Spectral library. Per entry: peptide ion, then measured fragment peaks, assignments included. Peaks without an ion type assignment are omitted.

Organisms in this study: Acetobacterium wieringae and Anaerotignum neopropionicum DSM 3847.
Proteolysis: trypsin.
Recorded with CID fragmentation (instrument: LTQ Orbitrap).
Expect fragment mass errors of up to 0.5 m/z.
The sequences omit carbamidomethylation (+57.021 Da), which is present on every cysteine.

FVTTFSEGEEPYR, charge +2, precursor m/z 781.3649
BEGIN PEAKS
247.2[5] b2
330.2[2] b3-H2O
338.3[2] y2
348.1[6] b3
435.3[58] y3
547.2[4] y4-NH3
564.3[59] y4
565.3[14] y4 isotope
568.4[3] a5
578.3[14] b5-H2O
596.2[11] b5
649.3[14] y11-H2O²⁺
658.3[26] y11²⁺
683.3[5] b6
693.5[15] y5
732.3[4] y6-H2O
750.5[68] y6
772.4[33] precursor-H2O²⁺
794.3[8] b7-H2O
879.5[31] y7
948.5[6] y8-H2O
966.4[100] y8
998.4[19] b9
1095.4[2] y9-H2O
1109.4[21] b10-H2O
1113.5[40] y9
1127.4[35] b10
1214.5[28] y10
1315.6[42] y11
END PEAKS
Confidence: 0.99

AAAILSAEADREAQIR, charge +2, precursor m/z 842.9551
BEGIN PEAKS
299.2[3] a4
327.1[10] b4
412.2[3] a5
480.0[11] y8²⁺
487.5[30] y4
488.3[4] y4 isotope
580.1[8] y10²⁺ or b7-H2O
616.5[30] y5
617.4[5] y5 isotope
727.4[6] b8
755.5[21] y6-NH3
756.4[5] y6-NH3 isotope
772.5[100] y6
773.6[20] y6 isotope
834.1[34] precursor-H2O²⁺
870.4[8] y7-NH3
871.5[3] y7-NH3 isotope
913.3[6] b10
914.4[4] b10 isotope
941.6[15] y8-NH3
958.6[7] y8
959.5[3] y8 isotope
1069.6[9] b11
1070.6[21] y9-NH3
1071.5[7] y9-NH3 isotope
1087.7[3] y9
1141.5[11] y10-NH3
1142.5[3] y10-NH3 isotope
1198.6[29] b12
1199.8[11] b12 isotope
1228.7[24] y11-NH3
1229.7[9] y11-NH3 isotope
1269.7[6] b13
1270.7[4] b13 isotope
1341.7[19] y12-NH3
1342.6[4] y12-NH3 isotope
1397.7[17] b14
1398.6[9] b14 isotope
1454.7[3] y13-NH3
1482.8[12] a15
1492.7[3] b15-H2O
1510.7[26] b15
1511.8[12] b15 isotope
END PEAKS
Confidence: 0.99

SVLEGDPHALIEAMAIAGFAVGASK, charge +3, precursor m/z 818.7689
BEGIN PEAKS
305.3[8] y3
362.4[10] y4
461.3[15] y5
631.6[5] b12²⁺
679.4[13] y7
709.9[17] y15-NH3²⁺ or y15-H2O²⁺
732.7[14] b14²⁺
736.4[31] y8
737.3[5] y8 isotope
767.9[8] b15²⁺
789.5[5] y9-H2O
810.6[6] y17²⁺
824.4[5] b16²⁺
851.0[8] b17-H2O²⁺
860.0[52] b17²⁺
902.6[7] y10-H2O
920.4[5] y10
962.1[14] b19²⁺
991.6[9] y11
997.7[44] b20²⁺
1019.5[5] b10
1047.0[23] b21²⁺
1075.4[100] b22²⁺
1111.1[31] b23²⁺
1114.5[8] b11-H2O
1154.7[18] b24²⁺
1322.8[5] y14
END PEAKS
Confidence: 0.90

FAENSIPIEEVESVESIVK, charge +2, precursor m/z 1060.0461
BEGIN PEAKS
575.6[2] y5
644.2[9] b6-H2O
662.3[7] b6
663.3[1] b6 isotope
761.3[4] y7
890.5[2] y8
1211.6[1] b11-H2O
1247.6[4] y11
1457.8[100] y13
1458.8[37] y13 isotope
1570.8[4] y14
1571.9[1] y14 isotope
END PEAKS
Confidence: 0.99

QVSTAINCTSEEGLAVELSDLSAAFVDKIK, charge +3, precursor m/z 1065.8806
BEGIN PEAKS
781.4[3] b15²⁺
873.5[2] y8-H2O
978.5[7] y9
979.5[1] y9 isotope
1003.0[3] y19²⁺
1091.6[5] y10
1092.4[2] y10 isotope
1111.0[6] y21²⁺
1161.6[14] y22²⁺
1241.5[12] y23²⁺
1298.8[100] y24²⁺
1355.2[35] y25²⁺
1390.7[9] y26²⁺
1484.9[32] y28²⁺
1516.6[8] b29-H2O²⁺ or b29-NH3²⁺
END PEAKS
Confidence: 0.99

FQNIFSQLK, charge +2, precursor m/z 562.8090
BEGIN PEAKS
258.9[10] b2-NH3
276.0[20] b2
390.2[13] b3
475.1[23] y4
486.1[2] b4-NH3
489.4[11] y8²⁺
503.2[10] b4
622.3[51] y5
623.3[1] y5 isotope
650.2[9] b5
735.2[12] y6
832.3[2] y7-NH3
849.6[100] y7
850.6[1] y7 isotope
978.6[6] b8
END PEAKS
Confidence: 0.99